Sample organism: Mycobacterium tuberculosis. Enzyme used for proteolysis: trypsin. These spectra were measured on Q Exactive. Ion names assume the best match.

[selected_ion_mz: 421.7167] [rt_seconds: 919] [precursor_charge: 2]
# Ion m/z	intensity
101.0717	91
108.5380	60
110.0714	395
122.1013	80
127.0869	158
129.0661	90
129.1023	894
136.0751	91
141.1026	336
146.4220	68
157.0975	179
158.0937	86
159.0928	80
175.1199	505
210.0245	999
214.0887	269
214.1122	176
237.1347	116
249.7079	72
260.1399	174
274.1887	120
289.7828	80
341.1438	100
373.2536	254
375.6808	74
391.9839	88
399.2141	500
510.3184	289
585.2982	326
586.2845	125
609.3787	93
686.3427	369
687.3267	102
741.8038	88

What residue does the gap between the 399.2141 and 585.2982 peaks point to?
The gap equals 186.0841 and corresponds to tryptophan (W), which has a residue mass of 186.0793.

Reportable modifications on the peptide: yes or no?
No, there is none to report.

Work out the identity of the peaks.
175.1199 = y1 | 399.2141 = y3 | 585.2982 = y4 | 686.3427 = y5 | 157.0975 = b2 | 158.0937 = y1-NH3 | 129.1023 = a2 | 110.0714 = imm. H | 159.0928 = imm. W

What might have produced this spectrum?
GVTWSHR (95%)

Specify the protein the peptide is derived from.
Mycothiol-dependent maleylpyruvate isomerase metal-binding domain-containing protein (CAB90_00368, A0A2I7W367), residues 207 to 213 (other genes whose proteins hold it: 4).

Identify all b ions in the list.
b2.

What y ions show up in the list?
y1, y3, y4 and y5.

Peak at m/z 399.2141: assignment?
Identity of m/z 399.2141: y3 - the last 3 residues (SHR), charge 1+.